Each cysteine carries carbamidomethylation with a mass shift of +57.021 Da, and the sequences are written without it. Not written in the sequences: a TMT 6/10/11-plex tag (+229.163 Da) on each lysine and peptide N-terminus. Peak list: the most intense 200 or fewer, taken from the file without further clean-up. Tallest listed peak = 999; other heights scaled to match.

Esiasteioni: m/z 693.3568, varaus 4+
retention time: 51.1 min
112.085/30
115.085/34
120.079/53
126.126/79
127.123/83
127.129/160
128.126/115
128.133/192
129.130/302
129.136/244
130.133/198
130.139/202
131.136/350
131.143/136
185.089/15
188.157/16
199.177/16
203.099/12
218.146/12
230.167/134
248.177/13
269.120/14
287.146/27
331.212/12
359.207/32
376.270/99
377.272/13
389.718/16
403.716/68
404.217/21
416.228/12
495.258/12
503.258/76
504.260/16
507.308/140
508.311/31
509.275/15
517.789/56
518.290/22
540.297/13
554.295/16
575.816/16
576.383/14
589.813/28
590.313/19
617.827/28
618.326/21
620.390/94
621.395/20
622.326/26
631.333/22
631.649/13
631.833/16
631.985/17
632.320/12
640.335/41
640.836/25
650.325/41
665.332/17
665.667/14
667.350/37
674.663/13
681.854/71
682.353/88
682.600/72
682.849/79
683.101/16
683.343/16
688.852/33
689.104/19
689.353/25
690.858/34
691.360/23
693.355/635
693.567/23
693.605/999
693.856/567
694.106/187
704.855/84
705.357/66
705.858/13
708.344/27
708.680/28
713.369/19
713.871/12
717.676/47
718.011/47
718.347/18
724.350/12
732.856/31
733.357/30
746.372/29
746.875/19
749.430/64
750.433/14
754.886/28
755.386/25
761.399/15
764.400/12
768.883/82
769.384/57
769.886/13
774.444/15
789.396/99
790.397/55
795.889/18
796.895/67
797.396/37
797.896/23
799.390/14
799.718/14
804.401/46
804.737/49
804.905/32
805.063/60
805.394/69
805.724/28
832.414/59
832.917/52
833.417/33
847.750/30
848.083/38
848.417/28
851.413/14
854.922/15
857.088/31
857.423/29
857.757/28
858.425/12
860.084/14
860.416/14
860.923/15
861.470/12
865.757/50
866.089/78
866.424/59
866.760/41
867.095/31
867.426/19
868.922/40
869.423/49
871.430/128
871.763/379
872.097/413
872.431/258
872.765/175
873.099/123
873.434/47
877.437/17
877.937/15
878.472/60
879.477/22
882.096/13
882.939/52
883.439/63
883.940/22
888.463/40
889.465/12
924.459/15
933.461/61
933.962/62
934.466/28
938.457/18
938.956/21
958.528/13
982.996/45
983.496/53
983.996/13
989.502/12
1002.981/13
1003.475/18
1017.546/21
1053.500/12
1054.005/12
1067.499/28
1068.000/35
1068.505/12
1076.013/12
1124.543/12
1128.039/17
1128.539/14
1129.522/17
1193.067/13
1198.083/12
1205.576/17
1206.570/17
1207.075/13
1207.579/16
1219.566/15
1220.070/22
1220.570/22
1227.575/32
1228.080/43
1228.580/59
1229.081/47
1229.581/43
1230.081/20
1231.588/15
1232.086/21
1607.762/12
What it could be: {"EGSFRVTTATEQAEREEIMK": 0.99}
Modifications: only the fixed ones
Mass error: -14.1 ppm
Matched intensity: 69%
Protein: Protein numb homolog (Numb, Q9QZS3)
Species: Mus musculus
Peak labels: imm R-NH3 112.085, imm F 120.079, reporter ion 126.126, reporter ion 127.123, reporter ion 127.129, reporter ion 128.126, reporter ion 128.133, reporter ion 129.130, reporter ion 129.136, reporter ion 130.133, reporter ion 130.139, reporter ion 131.136, reporter ion 131.143, internal TT-H2O 185.089, internal TT 203.099, tag ion 230.167, a1 331.212, b1 359.207, y1 376.270, y1 iso1 377.272, b5^2 403.716, b5^2 iso1 404.217, b2 416.228, b7-NH3^2 495.258, b3 503.258, b3 iso1 504.260, y2 507.308, y2 iso1 508.311, y6-NH3^2 509.275, y6^2 517.789, y6^2 iso1 518.290, b8^2 554.295, b9^2 589.813, b9^2 iso1 590.313, y8^2 617.827, y8^2 iso1 618.326, y3 620.390, y3 iso1 621.395, a4 622.326, b10-H2O^2 631.333, b15^3 631.649, b10-H2O^2 iso1 631.833, b15^3 iso1 631.985, b15^3 iso2 632.320, b10^2 640.335, b10^2 iso1 640.836, b4 650.325, b16^3 674.663, y9^2 681.854, y9^2 iso1 682.353, y9^2 iso2 682.849, prec-H2O^4 688.852, prec-NH3^4 689.104, prec-NH3^4 iso1 689.353, prec^4 693.355, prec^4 iso1 693.605, prec^4 iso2 693.856, prec^4 iso3 694.106, b11^2 704.855, b11^2 iso1 705.357, b11^2 iso2 705.858, b17^3 717.676, b17^3 iso1 718.011, b17^3 iso2 718.347, y10^2 746.372, y10^2 iso1 746.875, y4 749.430, y4 iso1 750.433, b12^2 768.883, b12^2 iso1 769.384, b12^2 iso2 769.886, b5-NH3 789.396, b5-NH3 iso1 790.397, b13-NH3^2 795.889, y11^2 796.895, y11^2 iso1 797.396, y11^2 iso2 797.896, b13^2 804.401, b13^2 iso1 804.905, y12^2 832.414, y12^2 iso1 832.917, y12^2 iso2 833.417, b14^2 868.922, b14^2 iso1 869.423, y5 878.472, y5 iso1 879.477, y13^2 882.939, y13^2 iso1 883.439, y13^2 iso2 883.940, b6-NH3 888.463, b6-NH3 iso1 889.465, y14-H2O^2 924.459, y14^2 933.461, y14^2 iso1 933.962, y14^2 iso2 934.466, b15-NH3^2 938.457, b15-NH3^2 iso1 938.956, y15^2 982.996, y15^2 iso1 983.496, y15^2 iso2 983.996, b7-NH3 989.502, b16-NH3^2 1002.981, b16-NH3^2 iso1 1003.475, y6-NH3 1017.546, b17-NH3^2 1067.499, b17-NH3^2 iso1 1068.000, b17-NH3^2 iso2 1068.505, b17^2 1076.013, b19^2 1198.083

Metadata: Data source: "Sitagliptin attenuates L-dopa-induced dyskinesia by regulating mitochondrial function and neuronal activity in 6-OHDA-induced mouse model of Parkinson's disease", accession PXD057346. The analysed material came from Mus musculus. Sample conditions: run type: fraction series; material: striatum; mixed conditions: vehicle + L-dopa and sitagliptin + L-dopa; fraction: fraction 09. Enzymatic digestion was performed using trypsin. Data were collected with HCD fragmentation on Orbitrap Exploris 240.